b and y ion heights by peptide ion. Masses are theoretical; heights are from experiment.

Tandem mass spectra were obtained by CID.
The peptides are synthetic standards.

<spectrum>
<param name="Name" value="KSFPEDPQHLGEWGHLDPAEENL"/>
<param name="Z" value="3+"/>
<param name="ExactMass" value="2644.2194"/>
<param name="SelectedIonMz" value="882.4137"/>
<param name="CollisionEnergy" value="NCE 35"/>
<mz>246.145 295.153 363.203 375.187 401.193 460.255 465.222 504.230 519.249 533.751 547.759 575.267 589.298 590.293 618.804 640.799 672.320 683.325 704.325 705.320 776.365 787.347 790.373 801.378 804.876 873.405 900.431 929.947 971.458 987.461 1035.987 1037.490 1066.495 1071.506 1093.493 1094.511 1136.027 1142.019 1179.579 1200.548 1215.553 1257.570 1259.069 1280.591 1365.643 1409.633 1466.655 1551.723 1579.739 1608.744 1973.914</mz>
<RelativeIntensity>1 4 15 17 2 5 1 12 2 38 4 7 15 87 13 4 301 73 324 132 52 50 16 144 20 113 14 114 385 999 31 12 17 212 12 29 465 80 9 480 32 152 368 32 6 6 27 3 5 2 2</RelativeIntensity>
<ion>"y2" "b5 2+" "b3" "y3" "b7 2+" "b4" "b8 2+" "y4" "y9 2+" "b9 2+" "y10 2+" "y5" "b5" "b10 2+" "b11 2+" "y11 2+" "y6" "b12 2+" "b6" "y12 2+" "b13 2+" "y7" "y14 2+" "b7" "b14 2+" "b15 2+" "y8" "b16 2+" "y17 2+" "b17 2+" "b18 2+" "y9" "b9" "b19 2+" "y19 2+" "y10" "b20 2+" "y20 2+" "b10" "b21 2+" "y21 2+" "b22 2+" "y22 2+" "y11" "b12" "y12" "y13" "b13" "y14" "b14" "b17"</ion>
</spectrum>

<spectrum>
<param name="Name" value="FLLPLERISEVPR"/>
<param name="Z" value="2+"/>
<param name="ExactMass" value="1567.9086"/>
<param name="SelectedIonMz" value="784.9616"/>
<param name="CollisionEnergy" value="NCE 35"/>
<mz>261.160 272.172 371.240 374.244 428.754 435.266 471.297 491.808 493.275 500.283 535.324 549.817 584.381 587.315 598.343 649.379 654.885 697.906 700.399 711.427 713.423 856.500 869.524 982.608 985.543 1069.641 1098.627 1195.679 1198.683 1297.751 1308.763 1394.804 1421.848</mz>
<RelativeIntensity>102 104 527 16 136 4 14 2 9 26 1 10 11 131 232 66 99 7 194 30 42 92 71 24 6 49 6 63 999 287 11 65 3</RelativeIntensity>
<ion>"b2" "y2" "y3" "b3" "y7 2+" "b7 2+" "b4" "b8 2+" "y8 2+" "y4" "b9 2+" "y9 2+" "b5" "y5" "y10 2+" "b11 2+" "y11 2+" "b12 2+" "y6" "y12 2+" "b6" "y7" "b7" "b8" "y8" "b9" "y9" "y10" "b10" "b11" "y11" "b12" "y12"</ion>
</spectrum>

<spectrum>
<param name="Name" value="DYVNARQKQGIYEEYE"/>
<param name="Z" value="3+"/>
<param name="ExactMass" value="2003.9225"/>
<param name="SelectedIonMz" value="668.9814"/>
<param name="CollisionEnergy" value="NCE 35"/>
<mz>279.098 311.124 360.177 378.166 424.206 440.166 488.254 492.209 552.283 563.246 569.209 579.769 580.794 637.336 718.868 719.347 721.849 732.272 757.368 783.389 814.389 845.356 847.910 863.923 902.378 929.442 945.455 975.501 1030.436 1103.559 1158.531 1160.581 1273.665 1286.590 1436.728 1694.813</mz>
<RelativeIntensity>35 79 4 15 4 11 8 5 20 13 36 15 12 139 40 78 15 44 20 102 107 4 836 231 6 999 9 4 5 2 1 1 1 1 1 1</RelativeIntensity>
<ion>"b2" "y2" "b6 2+" "b3" "b7 2+" "y3" "b8 2+" "b4" "b9 2+" "b5" "y4" "y9 2+" "b10 2+" "b11 2+" "b12 2+" "b6" "y11 2+" "y5" "y12 2+" "b13 2+" "y13 2+" "y6" "b14 2+" "y14 2+" "y7" "b15 2+" "y15 2+" "b8" "y8" "b9" "y9" "b10" "b11" "y10" "b12" "b14"</ion>
</spectrum>

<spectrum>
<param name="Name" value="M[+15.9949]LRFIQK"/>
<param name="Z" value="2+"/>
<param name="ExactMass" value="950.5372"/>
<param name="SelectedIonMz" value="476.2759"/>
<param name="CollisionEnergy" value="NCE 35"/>
<mz>147.113 261.127 275.171 339.194 388.255 402.758 403.223 417.228 535.324 564.296 677.380 691.425 804.509 805.439</mz>
<RelativeIntensity>118 30 82 51 28 11 127 59 50 79 763 50 21 999</RelativeIntensity>
<ion>"y1" "b2" "y2" "b5 2+" "y3" "y6 2+" "b6 2+" "b3" "y4" "b4" "b5" "y5" "y6" "b6"</ion>
</spectrum>

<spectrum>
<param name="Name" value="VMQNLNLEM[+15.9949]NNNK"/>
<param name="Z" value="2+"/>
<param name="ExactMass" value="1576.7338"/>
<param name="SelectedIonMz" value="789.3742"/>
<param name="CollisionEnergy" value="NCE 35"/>
<mz>231.116 261.156 359.175 375.199 383.163 473.218 489.242 496.727 553.269 586.302 610.290 636.277 674.320 700.345 739.840 765.320 813.429 878.404 942.471 992.447 1089.507 1105.531 1203.550 1219.574 1317.593 1347.632 1431.635 1478.673</mz>
<RelativeIntensity>8 32 61 55 1 73 159 13 11 319 10 377 551 157 156 726 211 420 132 999 110 226 79 358 68 67 72 1</RelativeIntensity>
<ion>"b2" "y2" "b3" "y3" "y6 2+" "b4" "y4" "y8 2+" "y9 2+" "b5" "y10 2+" "y5" "y11 2+" "b6" "y12 2+" "y6" "b7" "y7" "b8" "y8" "b9" "y9" "b10" "y10" "b11" "y11" "b12" "y12"</ion>
</spectrum>

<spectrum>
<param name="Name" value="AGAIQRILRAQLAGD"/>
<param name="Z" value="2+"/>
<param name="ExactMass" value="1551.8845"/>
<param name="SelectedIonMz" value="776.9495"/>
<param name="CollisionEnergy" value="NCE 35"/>
<mz>262.103 313.187 355.719 375.187 412.261 422.238 441.246 490.312 503.246 525.830 556.830 574.283 589.859 597.347 620.860 646.401 677.402 681.920 710.431 712.920 730.384 741.431 823.515 843.468 956.552 979.616 1050.653 1112.653 1178.712 1240.712 1291.796 1353.796 1362.833</mz>
<RelativeIntensity>19 78 10 46 19 4 58 177 81 150 37 65 296 193 25 176 177 331 999 106 211 63 283 206 260 65 24 9 13 53 4 23 1</RelativeIntensity>
<ion>"y3" "b4" "b7 2+" "y4" "b8 2+" "y8 2+" "b5" "b9 2+" "y5" "b10 2+" "y10 2+" "y6" "b11 2+" "b6" "y11 2+" "b12 2+" "y12 2+" "b13 2+" "b7" "y13 2+" "y7" "y14 2+" "b8" "y8" "y9" "b9" "b10" "y10" "b11" "y11" "b12" "y12" "b13"</ion>
</spectrum>

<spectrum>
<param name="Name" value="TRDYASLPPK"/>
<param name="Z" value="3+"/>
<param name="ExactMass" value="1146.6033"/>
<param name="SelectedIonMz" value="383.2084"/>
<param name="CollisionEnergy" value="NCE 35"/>
<mz>147.113 171.113 187.095 227.655 244.166 258.156 271.171 304.145 306.689 341.218 347.661 404.203 445.735 452.730 454.302 501.256 523.785 536.246 541.334 607.283 612.372 694.315 775.435 807.400 890.462</mz>
<RelativeIntensity>39 83 30 78 21 13 174 268 31 999 156 642 137 48 121 78 28 67 266 133 23 62 1 18 1</RelativeIntensity>
<ion>"y1" "y3 2+" "b3 2+" "y4 2+" "y2" "b2" "y5 2+" "b5 2+" "y6 2+" "y3" "b6 2+" "b7 2+" "y8 2+" "b8 2+" "y4" "b9 2+" "y9 2+" "b4" "y5" "b5" "y6" "b6" "y7" "b7" "y8"</ion>
</spectrum>

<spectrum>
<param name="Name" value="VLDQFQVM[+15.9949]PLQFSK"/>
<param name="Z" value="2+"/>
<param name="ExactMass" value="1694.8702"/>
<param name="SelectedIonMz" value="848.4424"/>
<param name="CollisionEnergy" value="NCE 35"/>
<mz>328.187 381.213 456.245 483.260 509.272 547.289 603.314 620.823 622.356 684.853 719.409 731.372 798.908 830.441 866.444 965.512 977.476 1074.529 1093.571 1187.613 1240.639 1315.672 1368.698 1462.740 1483.725 1549.772</mz>
<RelativeIntensity>24 190 38 4 133 13 115 32 26 58 999 127 21 340 571 308 375 11 272 105 164 159 18 73 34 33</RelativeIntensity>
<ion>"b3" "y3" "b4" "y8 2+" "y4" "y9 2+" "b5" "y10 2+" "y5" "y11 2+" "y6" "b6" "y13 2+" "b7" "y7" "y8" "b8" "b9" "y9" "b10" "y10" "b11" "y11" "b12" "y12" "b13"</ion>
</spectrum>

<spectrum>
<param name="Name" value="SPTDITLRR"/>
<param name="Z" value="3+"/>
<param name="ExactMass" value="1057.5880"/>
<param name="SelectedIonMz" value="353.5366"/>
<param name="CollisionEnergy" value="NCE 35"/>
<mz>166.114 175.119 185.092 222.656 273.180 286.140 329.722 387.235 401.167 437.759 442.745 444.304 486.285 514.251 545.352 615.298 658.436 728.383 773.463 884.484</mz>
<RelativeIntensity>1 19 206 3 11 62 323 171 42 999 116 9 170 2 1 1 1 1 1 1</RelativeIntensity>
<ion>"y2 2+" "y1" "b2" "y3 2+" "y4 2+" "b3" "y5 2+" "y6 2+" "b4" "y7 2+" "b8 2+" "y3" "y8 2+" "b5" "y4" "b6" "y5" "b7" "y6" "b8"</ion>
</spectrum>

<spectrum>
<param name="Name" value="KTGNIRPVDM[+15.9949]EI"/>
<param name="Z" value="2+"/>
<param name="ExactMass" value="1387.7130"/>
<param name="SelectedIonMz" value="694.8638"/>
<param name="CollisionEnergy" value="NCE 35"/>
<mz>230.150 261.145 287.171 335.703 384.230 401.214 408.180 433.764 438.218 491.277 514.298 523.207 564.795 580.292 629.316 630.816 670.399 719.328 767.452 866.521 875.429 981.548 988.513 1102.556 1128.583 1159.578 1257.626 1260.625</mz>
<RelativeIntensity>21 20 6 4 50 22 261 11 5 339 84 57 229 33 582 109 432 323 8 240 251 999 95 62 36 293 4 443</RelativeIntensity>
<ion>"b2" "y2" "b3" "b6 2+" "b7 2+" "b4" "y3" "b8 2+" "y7 2+" "b9 2+" "b5" "y4" "b10 2+" "y10 2+" "b11 2+" "y11 2+" "b6" "y6" "b7" "b8" "y7" "b9" "y8" "y9" "b10" "y10" "b11" "y11"</ion>
</spectrum>

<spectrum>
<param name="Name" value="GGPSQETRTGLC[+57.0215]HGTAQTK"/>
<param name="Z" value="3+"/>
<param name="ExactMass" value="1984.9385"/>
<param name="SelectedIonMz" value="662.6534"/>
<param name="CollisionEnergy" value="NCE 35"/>
<mz>212.103 224.132 248.160 274.656 299.135 303.166 371.696 376.219 407.196 427.194 447.256 451.711 457.720 486.231 508.253 536.764 542.773 548.304 587.288 605.325 622.788 657.284 665.338 691.318 715.862 719.828 742.384 770.352 780.383 805.871 813.385 844.413 869.900 887.929 902.415 914.433 920.424 936.455 971.454 1015.499 1072.520 1084.538 1173.568 1244.569 1430.717</mz>
<RelativeIntensity>39 8 67 8 40 21 231 37 13 43 117 137 14 48 109 138 142 173 200 695 217 354 15 532 661 220 516 80 999 223 127 602 595 798 262 58 405 251 62 31 28 163 32 118 6</RelativeIntensity>
<ion>"b3" "y4 2+" "y2" "y5 2+" "b4" "y6 2+" "y7 2+" "y3" "b8 2+" "b5" "y4" "y8 2+" "b9 2+" "b10 2+" "y9 2+" "y10 2+" "b11 2+" "y5" "y11 2+" "y6" "b12 2+" "b7" "y12 2+" "b13 2+" "y13 2+" "b14 2+" "y7" "b15 2+" "y14 2+" "b16 2+" "b8" "y15 2+" "b17 2+" "y16 2+" "y8" "b9" "b18 2+" "y17 2+" "b10" "y9" "y10" "b11" "y11" "b12" "y13"</ion>
</spectrum>

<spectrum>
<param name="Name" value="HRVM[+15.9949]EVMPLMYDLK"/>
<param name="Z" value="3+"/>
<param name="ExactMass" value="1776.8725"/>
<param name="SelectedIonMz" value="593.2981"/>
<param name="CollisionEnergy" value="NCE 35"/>
<mz>197.121 260.197 294.167 335.160 335.167 375.224 384.695 393.236 440.236 450.215 498.741 505.756 538.287 540.271 555.283 555.290 619.812 669.314 669.328 693.329 702.335 742.864 759.849 768.382 782.412 816.391 820.914 879.464 899.423 996.475 1010.505 1109.559 1109.573 1238.616</mz>
<RelativeIntensity>30 234 43 156 156 47 735 22 470 799 171 88 103 61 142 142 19 169 169 43 49 72 309 308 106 145 26 999 407 119 173 16 16 7</RelativeIntensity>
<ion>"b3 2+" "y2" "b2" "b5 2+" "y5 2+" "y3" "b6 2+" "b3" "y7 2+" "b7 2+" "b8 2+" "y8 2+" "y4" "b4" "b9 2+" "y9 2+" "y10 2+" "b5" "y5" "y11 2+" "b11 2+" "y12 2+" "b12 2+" "b6" "y6" "b13 2+" "y13 2+" "y7" "b7" "b8" "y8" "b9" "y9" "y10"</ion>
</spectrum>

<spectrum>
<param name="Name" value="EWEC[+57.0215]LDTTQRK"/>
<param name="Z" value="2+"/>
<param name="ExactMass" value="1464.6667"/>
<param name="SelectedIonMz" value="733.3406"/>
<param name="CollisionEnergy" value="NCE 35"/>
<mz>303.214 316.129 317.188 374.701 431.243 431.272 445.172 511.258 532.320 575.780 605.202 633.368 660.288 668.819 718.286 748.395 833.313 861.479 934.361 1021.510 1035.409 1150.552 1163.467 1319.568 1336.631</mz>
<RelativeIntensity>73 66 11 7 90 90 48 279 163 328 52 999 91 573 61 506 142 291 18 469 15 233 8 107 4</RelativeIntensity>
<ion>"y2" "b2" "y5 2+" "y6 2+" "y7 2+" "y3" "b3" "y8 2+" "y4" "y9 2+" "b4" "y5" "b10 2+" "y10 2+" "b5" "y6" "b6" "y7" "b7" "y8" "b8" "y9" "b9" "b10" "y10"</ion>
</spectrum>

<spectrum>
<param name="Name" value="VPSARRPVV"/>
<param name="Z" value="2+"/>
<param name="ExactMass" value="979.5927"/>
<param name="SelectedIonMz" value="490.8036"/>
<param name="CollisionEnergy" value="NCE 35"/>
<mz>197.128 217.155 256.153 284.160 314.207 334.204 349.227 355.198 382.730 392.743 432.264 441.269 470.309 511.299 626.410 667.400 697.447 764.453 784.479 881.532</mz>
<RelativeIntensity>27 3 2 12 20 51 9 2 9 16 62 999 42 12 8 37 2 1 4 4</RelativeIntensity>
<ion>"b2" "y2" "b5 2+" "b3" "y3" "b6 2+" "y6 2+" "b4" "b7 2+" "y7 2+" "b8 2+" "y8 2+" "y4" "b5" "y5" "b6" "y6" "b7" "y7" "y8"</ion>
</spectrum>